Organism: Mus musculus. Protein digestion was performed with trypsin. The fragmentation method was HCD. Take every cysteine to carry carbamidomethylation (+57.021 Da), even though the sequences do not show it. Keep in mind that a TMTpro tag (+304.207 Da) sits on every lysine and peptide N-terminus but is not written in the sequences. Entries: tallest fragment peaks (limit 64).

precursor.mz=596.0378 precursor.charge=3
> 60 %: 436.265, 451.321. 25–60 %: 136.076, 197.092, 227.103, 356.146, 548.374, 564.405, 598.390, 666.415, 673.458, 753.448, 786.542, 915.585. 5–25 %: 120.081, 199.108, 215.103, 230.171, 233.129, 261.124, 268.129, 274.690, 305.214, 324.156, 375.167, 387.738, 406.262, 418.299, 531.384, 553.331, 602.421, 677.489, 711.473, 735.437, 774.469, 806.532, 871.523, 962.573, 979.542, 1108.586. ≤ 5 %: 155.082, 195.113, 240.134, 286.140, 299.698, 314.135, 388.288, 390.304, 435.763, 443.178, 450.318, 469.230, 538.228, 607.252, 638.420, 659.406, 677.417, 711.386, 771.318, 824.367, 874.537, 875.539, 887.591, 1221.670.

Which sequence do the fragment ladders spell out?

The 3+ precursor at m/z 596.0378 corresponds to a neutral mass of 1785.092 Da.

The y-ion series, read from the C-terminus, with a start of 19.018 (water plus a proton):
y1 451.321: +432.303 = K(+304.21)
y2 548.374: +97.053 = P
y3 677.417: +129.043 = E
y4 774.469: +97.052 = P
y5 871.523: +97.054 = P
Whole peptide (MH+) minus the last y ion: 914.58 = a gap, not read here

b series, read from the N-terminus, beginning at a proton (1.007):
b1 418.299: +417.292 = L/I with the terminal +304.21
b2 531.384: +113.085 = L/I
b3 602.421: +71.037 = A
b4 673.458: +71.037 = A
b5 786.542: +113.084 = L/I
b6 915.585: +129.043 = E

The matching sequence is ILAALEPPEPK, which has a calculated mass of 1785.090 Da. Note that the steps do not separate L from I.

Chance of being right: 0.99
What each peak is: y1 (451.321); y2 (548.374); y2(2+) (274.690); y3 (677.417); y4 (774.469); y4(2+) (387.738); y5 (871.523); y5(2+) (436.265); b1 (418.299); b2 (531.384); b3 (602.421); b4 (673.458); b5 (786.542); b6 (915.585); y3-18 (659.406); a1 (390.304); a6 (887.591); internal PP (195.113); internal EP-28 (199.108); internal EP (227.103); internal EPP (324.156); intact tag (305.214)